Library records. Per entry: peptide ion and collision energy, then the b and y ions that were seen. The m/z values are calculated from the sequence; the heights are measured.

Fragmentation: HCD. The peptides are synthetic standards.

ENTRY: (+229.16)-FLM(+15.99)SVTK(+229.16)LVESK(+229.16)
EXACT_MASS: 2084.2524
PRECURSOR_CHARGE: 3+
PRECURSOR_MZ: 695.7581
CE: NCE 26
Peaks
- 463.308; 67 (y2)
- 592.350; 67 (y3)
- 641.386; 67 (b7 2+)
- 691.419; 67 (y4)
- 697.928; 67 (b8 2+)
- 747.462; 100 (b9 2+)
- 811.983; 67 (b10 2+)
- 855.018; 33 (y11 2+)
- 855.499; 67 (b11 2+)

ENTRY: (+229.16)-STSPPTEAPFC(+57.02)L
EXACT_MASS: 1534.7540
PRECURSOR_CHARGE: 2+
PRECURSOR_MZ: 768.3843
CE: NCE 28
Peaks
- 292.133; 41 (y2)
- 418.250; 3 (b2)
- 439.201; 3 (y3)
- 505.282; 18 (b3)
- 536.254; 67 (y4)
- 607.291; 13 (y5)
- 800.435; 5 (b6)
- 929.478; 32 (b7)
- 1000.515; 100 (b8)
- 1031.487; 5 (y9)
- 1244.636; 10 (b10)

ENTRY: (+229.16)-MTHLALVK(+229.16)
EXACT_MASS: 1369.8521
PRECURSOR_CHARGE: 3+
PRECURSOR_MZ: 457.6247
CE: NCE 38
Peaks
- 300.162; 98 (b3 2+)
- 356.704; 37 (b4 2+)
- 361.211; 26 (b1)
- 376.276; 90 (y1)
- 392.223; 26 (b5 2+)
- 448.765; 1 (b6 2+)
- 462.258; 79 (b2)
- 475.344; 79 (y2)
- 588.428; 46 (y3)
- 599.317; 100 (b3)
- 659.465; 47 (y4)
- 712.401; 4 (b4)
- 772.549; 4 (y5)
- 783.438; 3 (b5)

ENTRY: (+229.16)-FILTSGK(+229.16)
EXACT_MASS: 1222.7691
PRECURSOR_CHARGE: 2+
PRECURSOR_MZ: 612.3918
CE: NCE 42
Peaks
- 376.276; 14 (y1)
- 377.239; 100 (b1)
- 433.297; 20 (y2)
- 490.323; 45 (b2)
- 520.329; 24 (y3)
- 603.407; 18 (b3)
- 621.377; 25 (y4)
- 704.454; 7 (b4)
- 734.461; 18 (y5)
- 791.486; 3 (b5)
- 847.545; 9 (y6)

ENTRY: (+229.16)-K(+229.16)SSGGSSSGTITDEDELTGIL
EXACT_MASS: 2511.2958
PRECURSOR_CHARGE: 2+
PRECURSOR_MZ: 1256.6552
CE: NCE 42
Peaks
- 132.102; 1 (y1)
- 245.186; 1 (y2)
- 587.428; 36 (b1)
- 647.854; 100 (b10 2+)
- 674.460; 13 (b2)
- 704.396; 24 (b11 2+)
- 754.920; 10 (b12 2+)
- 761.492; 8 (b3)
- 812.433; 40 (b13 2+)
- 818.514; 7 (b4)
- 875.535; 9 (b5)
- 876.954; 5 (b14 2+)
- 962.567; 11 (b6)
- 998.989; 4 (b16 2+)
- 1049.599; 10 (b7)
- 1136.631; 11 (b8)
- 1193.653; 14 (b9)
- 1294.700; 16 (b10)
- 1407.784; 4 (b11)

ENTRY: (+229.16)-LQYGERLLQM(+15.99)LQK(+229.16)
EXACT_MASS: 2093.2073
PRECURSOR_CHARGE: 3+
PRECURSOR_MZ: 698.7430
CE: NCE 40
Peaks
- 343.254; 77 (b1)
- 376.276; 100 (y1)
- 471.313; 77 (b2)
- 488.774; 41 (b6 2+)
- 504.334; 68 (y2)
- 545.316; 14 (b7 2+)
- 601.858; 23 (b8 2+)
- 617.418; 50 (y3)
- 634.376; 41 (b3)
- 665.888; 32 (b9 2+)
- 691.398; 32 (b4)
- 764.454; 14 (y4)
- 820.440; 36 (b5)
- 876.487; 5 (y12 2+)
- 892.512; 9 (y5)
- 976.541; 5 (b6)
- 1202.709; 9 (b8)
- 1330.768; 14 (b9)
- 1403.824; 5 (y9)

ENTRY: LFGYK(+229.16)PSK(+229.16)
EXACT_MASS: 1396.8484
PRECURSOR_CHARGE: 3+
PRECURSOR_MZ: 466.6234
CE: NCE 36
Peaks
- 261.160; 12 (b2)
- 280.684; 9 (y3 2+)
- 318.181; 7 (b3)
- 376.276; 30 (y1)
- 459.313; 34 (y4 2+)
- 463.308; 23 (y2)
- 540.845; 10 (y5 2+)
- 560.361; 100 (y3)
- 569.355; 93 (y6 2+)
- 642.889; 26 (y7 2+)
- 838.502; 2 (b5)

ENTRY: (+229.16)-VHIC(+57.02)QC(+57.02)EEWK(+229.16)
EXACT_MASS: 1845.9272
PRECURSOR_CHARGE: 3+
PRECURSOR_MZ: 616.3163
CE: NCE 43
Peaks
- 233.652; 8 (b2 2+)
- 290.194; 7 (b3 2+)
- 329.239; 40 (b1)
- 370.210; 9 (b4 2+)
- 376.276; 55 (y1)
- 434.239; 6 (b5 2+)
- 466.298; 100 (b2)
- 562.355; 25 (y2)
- 579.382; 27 (b3)
- 691.398; 12 (y3)
- 739.412; 6 (b4)
- 820.440; 5 (y4)
- 867.471; 3 (b5)
- 980.471; 2 (y5)

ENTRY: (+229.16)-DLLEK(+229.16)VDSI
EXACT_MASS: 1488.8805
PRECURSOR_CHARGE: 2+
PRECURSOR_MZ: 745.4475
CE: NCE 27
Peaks
- 345.197; 8 (b1)
- 458.281; 3 (b2)
- 529.337; 3 (b5 2+)
- 571.365; 3 (b3)
- 578.871; 9 (b6 2+)
- 636.384; 100 (b7 2+)
- 679.900; 9 (b8 2+)
- 700.408; 3 (b4)
- 790.487; 2 (y5)
- 919.530; 1 (y6)
- 1032.614; 2 (y7)
- 1145.698; 2 (y8)

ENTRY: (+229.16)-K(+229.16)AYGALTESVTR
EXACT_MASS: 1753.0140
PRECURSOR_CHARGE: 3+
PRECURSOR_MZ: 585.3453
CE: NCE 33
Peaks
- 175.119; 100 (y1)
- 276.167; 9 (y2)
- 294.218; 38 (b1 2+)
- 329.736; 52 (b2 2+)
- 375.235; 4 (y3)
- 411.268; 64 (b3 2+)
- 439.779; 37 (b4 2+)
- 462.267; 61 (y4)
- 475.297; 80 (b5 2+)
- 531.839; 72 (b6 2+)
- 582.363; 61 (b7 2+)
- 587.428; 5 (b1)
- 591.310; 19 (y5)
- 646.884; 75 (b8 2+)
- 658.465; 4 (b2)
- 690.400; 69 (b9 2+)
- 692.357; 32 (y6)
- 739.935; 11 (b10 2+)
- 790.458; 17 (b11 2+)
- 805.441; 15 (y7)
- 876.479; 9 (y8)
- 878.550; 3 (b4)
- 933.500; 30 (y9)
- 949.587; 5 (b5)
- 1062.671; 3 (b6)
- 1096.563; 12 (y10)
- 1167.600; 14 (y11)

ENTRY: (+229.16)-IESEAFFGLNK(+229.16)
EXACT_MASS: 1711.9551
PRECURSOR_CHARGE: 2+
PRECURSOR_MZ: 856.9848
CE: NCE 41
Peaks
- 343.254; 74 (b1)
- 376.276; 65 (y1)
- 472.297; 71 (b2)
- 490.319; 51 (y2)
- 559.329; 38 (b3)
- 603.403; 16 (y3)
- 688.371; 100 (b4)
- 759.409; 93 (b5)
- 807.493; 31 (y5)
- 906.477; 49 (b6)
- 954.561; 16 (y6)
- 1053.545; 17 (b7)
- 1110.567; 24 (b8)
- 1154.641; 3 (y8)
- 1223.651; 6 (b9)
- 1241.673; 5 (y9)
- 1337.694; 4 (b10)
- 1370.715; 7 (y10)

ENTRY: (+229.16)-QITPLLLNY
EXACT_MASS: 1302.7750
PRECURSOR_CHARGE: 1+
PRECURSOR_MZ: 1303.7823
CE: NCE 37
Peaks
- 296.124; 2 (y2)
- 358.229; 100 (b1)
- 471.313; 64 (b2)
- 572.361; 65 (b3)
- 669.413; 4 (b4)
- 782.497; 28 (b5)
- 895.581; 11 (b6)
- 1008.665; 2 (b7)

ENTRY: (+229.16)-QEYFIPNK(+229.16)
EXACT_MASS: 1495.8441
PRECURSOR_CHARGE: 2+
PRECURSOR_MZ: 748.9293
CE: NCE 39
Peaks
- 358.229; 24 (b1)
- 376.276; 22 (y1)
- 487.271; 39 (b2)
- 490.319; 8 (y2)
- 587.371; 100 (y3)
- 650.335; 40 (b3)
- 700.456; 11 (y4)
- 797.403; 50 (b4)
- 847.524; 4 (y5)
- 910.487; 21 (b5)
- 1010.587; 3 (y6)
- 1139.630; 2 (y7)